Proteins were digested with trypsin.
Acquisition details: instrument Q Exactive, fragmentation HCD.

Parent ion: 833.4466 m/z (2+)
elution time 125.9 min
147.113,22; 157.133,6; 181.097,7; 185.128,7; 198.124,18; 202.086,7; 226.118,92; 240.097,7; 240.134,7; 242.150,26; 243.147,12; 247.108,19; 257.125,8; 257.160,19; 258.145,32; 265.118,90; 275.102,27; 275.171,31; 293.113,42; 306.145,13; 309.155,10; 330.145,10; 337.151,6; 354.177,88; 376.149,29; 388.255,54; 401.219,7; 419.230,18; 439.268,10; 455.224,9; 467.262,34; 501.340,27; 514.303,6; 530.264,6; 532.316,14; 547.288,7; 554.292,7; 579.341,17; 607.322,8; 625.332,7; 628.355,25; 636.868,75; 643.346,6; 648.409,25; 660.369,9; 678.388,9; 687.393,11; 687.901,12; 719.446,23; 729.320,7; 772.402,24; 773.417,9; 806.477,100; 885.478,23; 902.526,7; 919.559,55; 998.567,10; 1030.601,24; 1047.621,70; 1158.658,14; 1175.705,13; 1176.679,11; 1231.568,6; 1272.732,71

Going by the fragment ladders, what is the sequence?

The neutral mass calculated from the precursor m/z 833.4466 and charge 2+ is 1664.879 Da.

The y ions, taken from the C-terminus, build up from water plus a proton (19.018):
y1 147.113: +128.095 = K
y2 275.171: +128.058 = Q
y3 388.255: +113.084 = L/I
y4 501.340: +113.085 = L/I
y5 648.409: +147.069 = F
y6 719.446: +71.037 = A
y7 806.477: +87.031 = S
y8 919.559: +113.082 = L/I
y9 1047.621: +128.062 = Q
y11 1272.732: +225.111 = a gap, perhaps P + Q
From the last y ion to the intact peptide (MH+): 393.15 = a stretch of undetermined residues

That gives <393.15><225.111>QLSAFLLQK; these steps do not settle the rest. I and L are not distinguished.

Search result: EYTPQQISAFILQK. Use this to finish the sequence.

The gap of 393.15 is EYT, calculated 393.154.
The gap of 225.111 is PQ, calculated 225.111.
Total: 1664.877 Da calculated, 1664.879 Da from the precursor.

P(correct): 99%
Fragment assignments: 147.113 [y1], 198.124 [internal PQ-CO], 226.118 [internal PQ], 242.150 [internal QI], 257.125 [internal QQ], 257.160 [y2-H2O], 258.145 [y2-NH3], 265.118 [a2], 275.102 [b2-H2O], 275.171 [y2], 293.113 [b2], 306.145 [internal SAF], 354.177 [internal PQQ], 376.149 [b3-H2O], 388.255 [y3], 419.230 [internal ISAF], 455.224 [internal TPQQ], 467.262 [internal PQQI], 501.340 [y4], 554.292 [internal PQQIS], 579.341 [y10-H2O++], 625.332 [internal PQQISA], 628.355 [y11-NH3++], 636.868 [y11++], 648.409 [y5], 678.388 [y12-H2O++], 687.393 [y12++], 719.446 [y6], 729.320 [b6-H2O], 806.477 [y7], 902.526 [y8-NH3], 919.559 [y8], 1030.601 [y9-NH3], 1047.621 [y9], 1158.658 [y10-NH3], 1272.732 [y11]